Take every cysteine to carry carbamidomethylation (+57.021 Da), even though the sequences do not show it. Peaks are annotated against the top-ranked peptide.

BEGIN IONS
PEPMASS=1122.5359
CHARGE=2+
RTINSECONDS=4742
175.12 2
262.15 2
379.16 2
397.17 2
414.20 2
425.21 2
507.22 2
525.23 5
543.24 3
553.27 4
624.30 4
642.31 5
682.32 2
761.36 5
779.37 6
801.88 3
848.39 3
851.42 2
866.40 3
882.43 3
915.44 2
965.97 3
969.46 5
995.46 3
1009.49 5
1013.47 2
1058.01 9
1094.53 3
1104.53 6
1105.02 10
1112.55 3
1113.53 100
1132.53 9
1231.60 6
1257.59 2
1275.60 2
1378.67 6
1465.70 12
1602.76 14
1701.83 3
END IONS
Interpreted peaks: 175.12 = y1 | 262.15 = y2 | 379.16 = int(QYS) | 397.17 = b4-H2O | 414.20 = int(PSTQ) | 425.21 = y3 | 525.23 = b5-H2O | 543.24 = b5 | 553.27 = y4 | 624.30 = b6-H2O | 642.31 = b6 | 682.32 = y5 | 761.36 = b7-H2O | 779.37 = b7 | 801.88 = y13(2+) | 848.39 = b8-H2O | 851.42 = y14(2+) | 866.40 = b8 | 882.43 = y7 | 915.44 = y15(2+) | 965.97 = y16(2+) | 969.46 = y8 | 995.46 = b9-H2O | 1009.49 = y17(2+) | 1013.47 = b9 | 1058.01 = y18(2+) | 1094.53 = b10-H2O | 1112.55 = b10 | 1113.53 = precursor-H2O(2+) | 1132.53 = y9 | 1231.60 = y10 | 1257.59 = b11-H2O | 1275.60 = b11 | 1378.67 = y11 | 1465.70 = y12 | 1602.76 = y13 | 1701.83 = y14
Match: EPSTQVHSFVYSSLEQYSR (confidence 0.99)
Modifications: none; Formula: C99H146N26O34; Mass error: +3.5 ppm; Share of listed intensity explained: 93%; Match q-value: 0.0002; Neutral mass: 2243.057 Da

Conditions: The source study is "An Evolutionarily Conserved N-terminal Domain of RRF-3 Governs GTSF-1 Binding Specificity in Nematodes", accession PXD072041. The study covers Caenorhabditis briggsae and Pristionchus pacificus. Conditions of this sample: material: whole animals (gravid adults); genotype: wild type; treatment: IgG control (rabbit IgG); time: adult; extract: immunoprecipitation. Proteins were proteolysed with trypsin. Instrument and fragmentation method: Q Exactive Plus, HCD.